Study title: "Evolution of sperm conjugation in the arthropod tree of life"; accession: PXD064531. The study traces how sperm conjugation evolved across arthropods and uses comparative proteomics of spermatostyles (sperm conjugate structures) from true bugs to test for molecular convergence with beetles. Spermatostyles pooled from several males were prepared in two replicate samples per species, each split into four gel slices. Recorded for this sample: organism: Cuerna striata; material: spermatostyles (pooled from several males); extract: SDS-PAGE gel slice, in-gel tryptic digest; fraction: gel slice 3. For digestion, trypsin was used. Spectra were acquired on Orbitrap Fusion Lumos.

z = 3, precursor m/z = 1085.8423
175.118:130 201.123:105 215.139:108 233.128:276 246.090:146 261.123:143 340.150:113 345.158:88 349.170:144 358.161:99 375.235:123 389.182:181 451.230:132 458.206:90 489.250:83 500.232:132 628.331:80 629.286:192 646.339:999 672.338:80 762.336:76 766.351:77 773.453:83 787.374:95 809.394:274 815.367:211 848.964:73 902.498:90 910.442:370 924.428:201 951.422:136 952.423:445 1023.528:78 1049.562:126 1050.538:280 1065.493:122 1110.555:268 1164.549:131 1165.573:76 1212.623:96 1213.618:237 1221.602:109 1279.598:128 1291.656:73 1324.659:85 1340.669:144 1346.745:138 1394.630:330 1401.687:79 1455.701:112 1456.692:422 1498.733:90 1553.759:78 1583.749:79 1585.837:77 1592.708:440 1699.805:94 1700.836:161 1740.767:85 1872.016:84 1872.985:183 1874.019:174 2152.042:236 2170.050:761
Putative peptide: MNVFHWHIVDDESFPYQSITYPSLSDK
Reliability: 0.99
Other possibilities: nothing close
Molecular formula: C150H211N35O45S | Mass error: +1.0 ppm | Backbone bonds with an ion: 17 of 26 | Measured neutral mass: 3254.505 Da | Order not shown by the fragments: M1-N2, F4-H5, V9-D10, S13-F14, Y16-Q17, P22-L24, S25-K27
Peak annotations: 201.123 = int(SI), 215.139 = int(IT), 233.128 = int(PY-CO), 246.090 = b2, 261.123 = int(PY), 345.158 = b3, 349.170 = y3, 389.182 = int(PYQ), 500.232 = int(PSLSD), 628.331 = y6-H2O, 629.286 = b5, 646.339 = y6, 762.336 = b12^2, 809.394 = y7, 815.367 = b6, 910.442 = y8, 924.428 = a7, 952.423 = b7, 1023.528 = y9, 1065.493 = b8, 1110.555 = y10, 1221.602 = y11-NH3, 1279.598 = b10, 1394.630 = b11, 1401.687 = y12, 1498.733 = y13, 1592.708 = b13-H2O, 1740.767 = b14-NH3